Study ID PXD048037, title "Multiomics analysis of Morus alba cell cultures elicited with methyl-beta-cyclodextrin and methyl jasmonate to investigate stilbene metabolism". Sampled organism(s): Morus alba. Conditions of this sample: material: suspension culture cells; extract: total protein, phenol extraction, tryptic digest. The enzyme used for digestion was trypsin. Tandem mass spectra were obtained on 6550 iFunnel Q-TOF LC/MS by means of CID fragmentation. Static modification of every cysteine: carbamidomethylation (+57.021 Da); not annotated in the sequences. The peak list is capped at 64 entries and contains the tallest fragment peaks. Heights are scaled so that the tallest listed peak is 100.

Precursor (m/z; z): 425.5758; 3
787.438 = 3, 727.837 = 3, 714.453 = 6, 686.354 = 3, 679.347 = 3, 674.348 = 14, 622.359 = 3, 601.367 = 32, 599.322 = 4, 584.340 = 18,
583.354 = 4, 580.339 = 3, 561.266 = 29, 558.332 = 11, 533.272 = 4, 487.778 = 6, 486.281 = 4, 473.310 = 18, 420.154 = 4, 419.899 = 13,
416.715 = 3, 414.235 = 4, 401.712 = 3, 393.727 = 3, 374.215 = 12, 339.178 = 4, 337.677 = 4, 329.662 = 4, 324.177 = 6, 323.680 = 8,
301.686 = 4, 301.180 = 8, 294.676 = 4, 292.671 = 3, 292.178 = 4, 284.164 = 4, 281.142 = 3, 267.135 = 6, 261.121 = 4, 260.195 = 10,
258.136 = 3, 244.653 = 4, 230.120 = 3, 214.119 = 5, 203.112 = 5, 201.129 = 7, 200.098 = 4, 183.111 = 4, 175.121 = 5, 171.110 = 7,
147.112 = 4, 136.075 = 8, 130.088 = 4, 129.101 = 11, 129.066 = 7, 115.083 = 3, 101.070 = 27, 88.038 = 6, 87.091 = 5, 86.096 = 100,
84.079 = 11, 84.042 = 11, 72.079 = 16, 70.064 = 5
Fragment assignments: {"147.112": "y(1) +K", "260.195": "y(2) +I", "473.310": "y(4) +VN", "601.367": "y(5) +Q", "714.453": "y(6) +I", "487.778": "y(8)²⁺ +PY", "580.339": "y(10)²⁺ +GK", "561.266": "b(5)", "281.142": "b(5)²⁺", "674.348": "b(6) +I", "337.677": "b(6)²⁺", "401.712": "b(7)²⁺ +Q", "129.101": "y(1)-H2O", "130.088": "y(1)-NH3", "584.340": "y(5)-NH3", "292.671": "y(5)-NH3²⁺", "88.038": "a(1)", "533.272": "a(5)", "419.899": "parent-NH3³⁺", "214.119": "int VN", "261.121": "int PY", "70.064": "P immonium", "72.079": "V immonium", "86.096": "L/I immonium", "101.070": "Q immonium", "136.075": "Y immonium"}
Interpretation: DGKPYIQVNIK 99%
Modified residues: none
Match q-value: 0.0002
Residues the ladder does not order: G2-K3, P4-Y5, V8-N9